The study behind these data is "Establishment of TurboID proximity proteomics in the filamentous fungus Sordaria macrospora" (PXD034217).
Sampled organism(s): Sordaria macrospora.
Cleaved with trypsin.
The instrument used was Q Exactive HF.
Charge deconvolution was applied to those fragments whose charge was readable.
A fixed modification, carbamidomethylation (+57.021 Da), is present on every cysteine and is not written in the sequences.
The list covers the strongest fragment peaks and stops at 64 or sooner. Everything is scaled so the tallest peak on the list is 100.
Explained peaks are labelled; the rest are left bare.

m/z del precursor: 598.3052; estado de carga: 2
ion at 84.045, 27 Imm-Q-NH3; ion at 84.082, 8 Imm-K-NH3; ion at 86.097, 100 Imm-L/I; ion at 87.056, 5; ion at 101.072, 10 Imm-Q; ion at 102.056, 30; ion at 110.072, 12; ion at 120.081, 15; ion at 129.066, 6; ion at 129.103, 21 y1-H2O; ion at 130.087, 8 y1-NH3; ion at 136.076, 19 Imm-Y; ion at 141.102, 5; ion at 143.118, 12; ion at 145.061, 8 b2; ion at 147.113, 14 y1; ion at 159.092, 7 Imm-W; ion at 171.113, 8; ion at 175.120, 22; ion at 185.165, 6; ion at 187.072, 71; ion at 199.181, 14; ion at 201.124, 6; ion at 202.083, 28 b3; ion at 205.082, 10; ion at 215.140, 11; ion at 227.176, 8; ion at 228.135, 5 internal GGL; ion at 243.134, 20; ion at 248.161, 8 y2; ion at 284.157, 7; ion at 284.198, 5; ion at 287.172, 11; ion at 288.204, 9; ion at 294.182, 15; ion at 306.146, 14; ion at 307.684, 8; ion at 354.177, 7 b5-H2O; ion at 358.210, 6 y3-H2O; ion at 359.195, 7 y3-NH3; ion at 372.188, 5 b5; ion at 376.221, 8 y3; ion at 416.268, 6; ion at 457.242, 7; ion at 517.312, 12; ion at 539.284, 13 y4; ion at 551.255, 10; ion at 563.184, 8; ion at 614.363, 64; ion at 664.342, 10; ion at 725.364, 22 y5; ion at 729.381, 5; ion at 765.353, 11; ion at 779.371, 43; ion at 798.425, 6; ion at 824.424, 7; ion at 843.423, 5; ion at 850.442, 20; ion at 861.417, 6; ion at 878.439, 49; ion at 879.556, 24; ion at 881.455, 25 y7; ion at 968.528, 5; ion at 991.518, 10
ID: SGGLGVWYQTK, secure
Modifications: none | Monoisotopic mass: 1194.6033 Da | Precursor error: -6.2 ppm | Backbone bonds with an ion: 9 of 10 | Source protein: Mannose-1-phosphate guanyltransferase (SMACR_07787, A0A8S8ZMK7) | Protein positions: 167-177 | Neutral mass: 1194.596 Da | Stretches of unproven order: S1-G2